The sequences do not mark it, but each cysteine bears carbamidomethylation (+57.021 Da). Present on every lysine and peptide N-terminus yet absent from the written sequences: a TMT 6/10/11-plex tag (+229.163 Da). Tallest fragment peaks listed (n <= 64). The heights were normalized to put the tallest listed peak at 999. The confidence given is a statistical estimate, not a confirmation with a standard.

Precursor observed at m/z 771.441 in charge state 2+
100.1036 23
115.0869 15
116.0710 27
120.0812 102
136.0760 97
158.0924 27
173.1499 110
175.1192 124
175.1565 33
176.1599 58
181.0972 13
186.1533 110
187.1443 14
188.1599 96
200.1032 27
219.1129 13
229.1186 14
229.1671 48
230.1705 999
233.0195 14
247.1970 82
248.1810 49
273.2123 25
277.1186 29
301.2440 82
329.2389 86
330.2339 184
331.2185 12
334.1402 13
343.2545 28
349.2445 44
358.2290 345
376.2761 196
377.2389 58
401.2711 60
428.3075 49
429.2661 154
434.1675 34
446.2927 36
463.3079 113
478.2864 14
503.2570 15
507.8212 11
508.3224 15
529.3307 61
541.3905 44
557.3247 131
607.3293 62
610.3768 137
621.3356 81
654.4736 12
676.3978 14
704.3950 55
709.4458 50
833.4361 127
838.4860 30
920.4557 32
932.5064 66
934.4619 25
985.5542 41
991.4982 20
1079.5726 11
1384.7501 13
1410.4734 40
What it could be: {"QAQFEVFSK": "near certain"}
PTMs: only the fixed ones
Chemical formula: C66[13C]8H114N14[15N]2O19
Monoisotopic mass: 1540.8655 Da
Explained intensity: 61%
Backbone bonds with an ion: 8 of 8
Fragment matches:
- 120.0812: imm. F
- 230.1705: tag ion
- 330.2339: a1
- 358.2290: b1
- 376.2761: y1
- 401.2711: a2
- 429.2661: b2
- 463.3079: y2
- 529.3307: a3
- 557.3247: b3
- 610.3768: y3
- 676.3978: a4
- 704.3950: b4
- 709.4458: y4
- 833.4361: b5
- 838.4860: y5
- 932.5064: b6
- 985.5542: y6
- 1079.5726: b7

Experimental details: Species sampled: Emiliania huxleyi. Quantitative TMT proteomics of whole-cell Emiliania huxleyi proteome over a 24 hour light/dark cycle, and comparing calcifying C-cells with non-calcifying N-cells. The design samples time points across the diel cycle. Proteolysis was carried out with trypsin. The measurements used Q Exactive HF as the mass spectrometer and HCD for fragmentation.